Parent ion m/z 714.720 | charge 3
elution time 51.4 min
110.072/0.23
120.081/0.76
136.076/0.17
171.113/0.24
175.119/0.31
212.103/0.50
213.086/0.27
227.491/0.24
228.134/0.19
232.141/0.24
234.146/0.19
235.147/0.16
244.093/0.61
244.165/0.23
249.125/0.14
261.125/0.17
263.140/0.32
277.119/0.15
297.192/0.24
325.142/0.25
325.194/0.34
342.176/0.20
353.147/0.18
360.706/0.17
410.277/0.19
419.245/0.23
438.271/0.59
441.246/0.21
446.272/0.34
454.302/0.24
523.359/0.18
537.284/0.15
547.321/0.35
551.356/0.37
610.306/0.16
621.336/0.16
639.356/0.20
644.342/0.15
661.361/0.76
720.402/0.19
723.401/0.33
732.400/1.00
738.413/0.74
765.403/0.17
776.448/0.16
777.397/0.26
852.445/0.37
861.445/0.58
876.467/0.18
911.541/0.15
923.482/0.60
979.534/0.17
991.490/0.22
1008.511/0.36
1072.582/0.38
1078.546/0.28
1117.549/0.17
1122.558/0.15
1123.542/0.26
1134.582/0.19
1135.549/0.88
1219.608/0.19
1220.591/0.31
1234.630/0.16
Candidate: QNVVPTVVAVGSDVDTDVLSK (confidence 98%)
Mods: none
Formula: C92H156N24O34
Theoretical neutral mass: 2141.1216 Da
Explained intensity: 22%
Backbone bonds with an ion: 11 of 20
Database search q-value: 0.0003
Protein match: Collagen alpha-2(VI) chain (COL6A2, A0AAA9TXG2)
Position in protein: 975-995
Peak labels:
mz,ion
228.134,internal AVG
234.146,y(2)
342.176,b(3)
441.246,b(4)
621.336,b(6)-H2O
639.356,b(6)
720.402,b(7)-H2O
738.413,b(7)
777.397,y(7)
876.467,y(8)
991.490,y(9)
1078.546,y(10)
1117.549,y(11)-H2O
1135.549,y(11)
1234.630,y(12)
Probably co-isolated: PGGLLLGDEAPNFEANTTIGR, 3+, precursor 714.70. Ions: y(1) 175.119, b(3) 212.103, y(2) 232.141, b(5) 438.271, y(4) 446.272, y(5) 547.321, b(6) 551.356, y(6) 661.361, b(8) 723.401, y(7) 732.400, b(9) 852.445, y(8) 861.445, b(10) 923.482, y(9) 1008.511, y(10) 1122.558, b(12) 1134.582, y(11) 1219.608

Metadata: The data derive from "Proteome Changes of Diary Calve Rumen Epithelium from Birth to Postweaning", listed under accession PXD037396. The sample derives from Bos taurus. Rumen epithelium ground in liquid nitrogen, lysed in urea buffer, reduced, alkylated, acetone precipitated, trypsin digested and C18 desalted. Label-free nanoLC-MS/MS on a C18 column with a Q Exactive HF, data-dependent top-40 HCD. Conditions of this sample: strain: Holstein; material: rumen epithelium. Enzyme used for proteolysis: trypsin. Fragmentation was carried out by HCD, with Q Exactive HF as the instrument.